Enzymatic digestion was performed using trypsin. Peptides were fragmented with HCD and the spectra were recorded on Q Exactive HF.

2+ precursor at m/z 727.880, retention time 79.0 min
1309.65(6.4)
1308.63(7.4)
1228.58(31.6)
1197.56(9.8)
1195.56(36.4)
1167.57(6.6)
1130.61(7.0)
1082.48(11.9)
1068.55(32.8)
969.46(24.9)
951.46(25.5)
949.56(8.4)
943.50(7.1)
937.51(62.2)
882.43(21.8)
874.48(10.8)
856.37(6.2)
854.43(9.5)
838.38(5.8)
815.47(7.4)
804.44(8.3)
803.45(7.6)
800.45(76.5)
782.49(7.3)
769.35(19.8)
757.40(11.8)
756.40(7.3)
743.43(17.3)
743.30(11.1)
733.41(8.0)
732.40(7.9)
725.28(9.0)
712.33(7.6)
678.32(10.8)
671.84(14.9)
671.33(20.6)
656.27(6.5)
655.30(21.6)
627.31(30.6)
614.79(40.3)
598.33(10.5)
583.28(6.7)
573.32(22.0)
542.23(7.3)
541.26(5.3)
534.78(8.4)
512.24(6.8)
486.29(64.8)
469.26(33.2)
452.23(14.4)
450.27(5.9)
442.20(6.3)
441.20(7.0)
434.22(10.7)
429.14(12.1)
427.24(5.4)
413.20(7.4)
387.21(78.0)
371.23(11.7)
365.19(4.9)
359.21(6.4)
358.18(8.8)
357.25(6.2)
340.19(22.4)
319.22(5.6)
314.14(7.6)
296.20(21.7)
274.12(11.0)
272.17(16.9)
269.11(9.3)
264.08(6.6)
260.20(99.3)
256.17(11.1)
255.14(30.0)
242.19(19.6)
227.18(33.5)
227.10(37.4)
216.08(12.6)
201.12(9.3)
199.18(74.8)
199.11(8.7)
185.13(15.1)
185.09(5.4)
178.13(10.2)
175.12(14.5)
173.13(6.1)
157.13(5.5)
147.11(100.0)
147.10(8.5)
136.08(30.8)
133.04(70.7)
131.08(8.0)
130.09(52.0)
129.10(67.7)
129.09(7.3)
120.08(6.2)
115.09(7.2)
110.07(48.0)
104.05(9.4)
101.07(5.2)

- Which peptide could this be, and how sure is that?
  ILC(+57.02)MHGGLSPELK
P(correct): 99%

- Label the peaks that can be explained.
  147.11 (y(1)), 260.20 (y(2)), 486.29 (y(4)), 573.32 (y(5)), 743.43 (y(7)), 800.45 (y(8)), 937.51 (y(9)), 469.26 (y(9)²⁺), 1068.55 (y(10)), 534.78 (y(10)²⁺), 1228.58 (y(11)), 614.79 (y(11)²⁺), 671.33 (y(12)²⁺), 227.18 (b(2)), 387.21 (b(3)), 655.30 (b(5)), 712.33 (b(6)), 769.35 (b(7)), 882.43 (b(8)), 969.46 (b(9)), 1195.56 (b(11)), 1308.63 (b(12)), 129.10 (y(1)-H2O), 130.09 (y(1)-NH3), 242.19 (y(2)-H2O), 371.23 (y(3)-H2O), 951.46 (b(9)-H2O), 199.18 (a(2)), 359.21 (a(3)), 627.31 (a(5)), 854.43 (a(8)), 173.13 (internal LS-CO), 185.09 (internal SP), 199.11 (internal PE-CO), 201.12 (internal LS), 227.10 (internal PE), 269.11 (internal MH), 274.12 (internal LC(+57.02)), 314.14 (internal SPE), 340.19 (internal PEL), 365.19 (internal HGGL), 429.14 (internal C(+57.02)MH), 104.05 (imm. M), 110.07 (imm. H), 133.04 (imm. C(cam))